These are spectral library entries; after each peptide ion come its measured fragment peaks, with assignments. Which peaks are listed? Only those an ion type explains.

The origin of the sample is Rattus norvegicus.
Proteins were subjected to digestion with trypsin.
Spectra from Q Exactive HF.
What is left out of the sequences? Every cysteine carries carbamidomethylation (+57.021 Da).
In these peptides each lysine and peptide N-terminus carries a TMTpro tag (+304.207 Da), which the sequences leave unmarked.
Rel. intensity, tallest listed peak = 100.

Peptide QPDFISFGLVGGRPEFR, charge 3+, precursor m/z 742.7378
120.081	29	F immonium
175.119	18	y1
213.087	8	int PD
305.215	8	tag ion
322.187	38	y2
360.155	10	int PDF
405.278	8	a1
433.273	37	b1
548.283	18	y4
645.353	25	b3
744.379	4	y6-NH3
792.422	26	b4
801.400	24	y7-NH3
900.468	16	y8-NH3
905.505	9	b5
917.496	6	y8
974.527	6	b6-H2O
992.537	10	b6
1070.575	17	y10-NH3
1087.602	11	y10
1196.628	7	b8
1217.645	10	y11-NH3
1234.669	9	y11
1304.677	23	y12-NH3
1321.702	19	y12
1417.758	4	y13-NH3
1434.787	8	y13
1581.854	87	y14
1696.881	5	y15
1775.910	7	y16-H2O
1776.908	14	y16-NH3
1793.933	100	y16
1877.023	6	a15
1905.018	22	b15
How sure: firm

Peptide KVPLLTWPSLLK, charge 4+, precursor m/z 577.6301
157.097	9	int PS-CO
159.092	74	W immonium
167.081	11	int PS-H2O
185.092	12	int PS
280.166	9	int PSL-H2O
298.176	7	int PSL
305.214	13	tag ion
451.320	97	y1
564.404	60	y2
677.490	16	y3
737.517	12	b1
764.521	26	y4
836.585	52	b2
861.573	39	y5
1018.728	17	a4
1046.722	76	b4
1159.806	73	b5
1242.843	76	b6-H2O
1260.854	100	b6
1418.938	20	a7
1428.922	13	b7-H2O
1446.934	14	b7
1613.008	10	b9-H2O
How sure: firm

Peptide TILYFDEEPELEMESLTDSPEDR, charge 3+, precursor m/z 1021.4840
120.081	19	F immonium
136.076	40	Y immonium
175.119	21	y1
199.108	15	int EP-CO
227.103	41	int EP
243.134	7	int EL
245.077	8	int DE
263.103	8	int FD
290.146	9	y2
340.187	18	int PEL
392.145	6	int FDE
406.262	12	b1
426.166	8	int YFD
469.229	24	int EPEL
499.215	6	y4-NH3
516.241	26	y4
519.346	23	b2
603.273	64	y5
632.430	66	b3
718.299	20	y6
767.499	6	a4
795.494	76	b4
819.348	40	y7
932.432	17	y8
942.562	35	b5
1019.464	40	y9
1057.589	40	b6
1130.495	7	y10-H2O
1148.507	28	y10
1186.632	35	b7
1279.548	35	y11
1287.679	11	a8
1297.665	10	b8-H2O
1315.675	100	b8
1390.579	7	y12-H2O
1408.590	25	y12
1521.674	11	y13
1541.770	9	b10
1747.769	26	y15
How sure: firm

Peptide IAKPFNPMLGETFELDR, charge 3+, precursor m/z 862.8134
120.081	3	F immonium
175.119	28	y1
305.215	13	tag ion
359.171	3	int PFN
390.304	8	a1
403.230	6	y3
418.299	19	b1
489.336	12	b2
504.347	4	int AK
679.341	4	y5
780.389	13	y6
893.643	8	a3
921.638	38	b3
966.453	30	y8
1079.537	22	y9
1137.764	8	a5
1165.760	12	b5
1210.577	9	y10
1251.808	8	a6
1279.802	53	b6
1289.610	4	y11-H2O
1307.631	66	y11
1376.852	7	b7
1404.650	4	y12-NH3
1421.674	15	y12
1479.901	7	a8
1507.895	15	b8
1568.739	6	y13
1620.979	8	b9
1647.771	4	y14-H2O
1665.795	67	y14
1807.045	5	b11
1890.077	3	b12-H2O
2098.097	10	y15
2169.135	15	y16
2586.422	100	p
How sure: firm